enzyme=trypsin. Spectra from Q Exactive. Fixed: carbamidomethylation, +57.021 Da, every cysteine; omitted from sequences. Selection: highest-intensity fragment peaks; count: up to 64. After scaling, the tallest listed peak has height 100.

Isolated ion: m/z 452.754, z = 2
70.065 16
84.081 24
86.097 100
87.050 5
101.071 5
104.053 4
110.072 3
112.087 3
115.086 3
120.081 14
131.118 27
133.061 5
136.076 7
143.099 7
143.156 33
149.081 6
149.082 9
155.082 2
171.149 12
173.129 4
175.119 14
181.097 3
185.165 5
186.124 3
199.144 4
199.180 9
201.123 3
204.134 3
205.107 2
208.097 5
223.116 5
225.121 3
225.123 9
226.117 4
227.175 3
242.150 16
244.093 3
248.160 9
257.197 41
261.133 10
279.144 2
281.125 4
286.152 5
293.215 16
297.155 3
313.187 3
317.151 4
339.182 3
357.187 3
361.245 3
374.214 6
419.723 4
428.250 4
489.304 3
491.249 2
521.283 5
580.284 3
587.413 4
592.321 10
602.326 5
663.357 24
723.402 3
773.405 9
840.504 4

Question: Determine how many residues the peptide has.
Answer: Residues: 8.

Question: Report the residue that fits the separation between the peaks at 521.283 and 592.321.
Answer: Delta = 71.038; match: alanine (A) (residue mass 71.037).

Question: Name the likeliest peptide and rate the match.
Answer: LQAAFAQR (99%)

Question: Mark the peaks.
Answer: 175.12 = y1, 374.21 = y3, 521.28 = y4, 592.32 = y5, 663.36 = y6, 242.15 = b2, 313.19 = b3, 602.33 = b6, 286.15 = y2-NH3, 357.19 = y3-NH3, 225.12 = b2-NH3, 86.10 = immonium L/I, 101.07 = immonium Q, 112.09 = immonium R-NH3, 120.08 = immonium F

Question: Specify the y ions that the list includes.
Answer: y1, y3, y4, y5 and y6.